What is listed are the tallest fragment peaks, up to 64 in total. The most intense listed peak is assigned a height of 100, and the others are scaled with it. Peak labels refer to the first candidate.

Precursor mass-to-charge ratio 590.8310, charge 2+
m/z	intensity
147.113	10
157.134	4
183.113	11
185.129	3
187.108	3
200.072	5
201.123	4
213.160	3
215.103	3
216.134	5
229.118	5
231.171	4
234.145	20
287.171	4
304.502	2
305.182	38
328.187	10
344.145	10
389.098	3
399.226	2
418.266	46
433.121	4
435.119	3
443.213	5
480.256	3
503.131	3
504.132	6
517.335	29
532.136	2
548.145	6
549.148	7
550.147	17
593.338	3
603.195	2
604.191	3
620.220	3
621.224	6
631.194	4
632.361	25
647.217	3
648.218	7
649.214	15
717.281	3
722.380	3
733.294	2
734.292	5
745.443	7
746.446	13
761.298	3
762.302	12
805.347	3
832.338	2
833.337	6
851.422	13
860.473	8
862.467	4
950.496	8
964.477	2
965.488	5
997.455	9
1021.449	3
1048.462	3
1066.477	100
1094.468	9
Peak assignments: 231.171 = y2 +VL, 185.129 = b2 +AL, 480.256 = b5 +TGH, 593.338 = b6 +L, 722.380 = b7 +E, 851.422 = b8 +E, 950.496 = b9 +V, 213.160 = y2-H2O, 157.134 = a2
Possible identities:
1. ALTGHLEEVVL, probability 0.70

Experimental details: Sample species: Homo sapiens. Sample conditions: material: cells; extract: streptavidin pull-down of biotinylated proteins. The digest was prepared with trypsin. Source instrument: Q Exactive HF. The software merged each recognised isotope cluster into one peak at charge 1.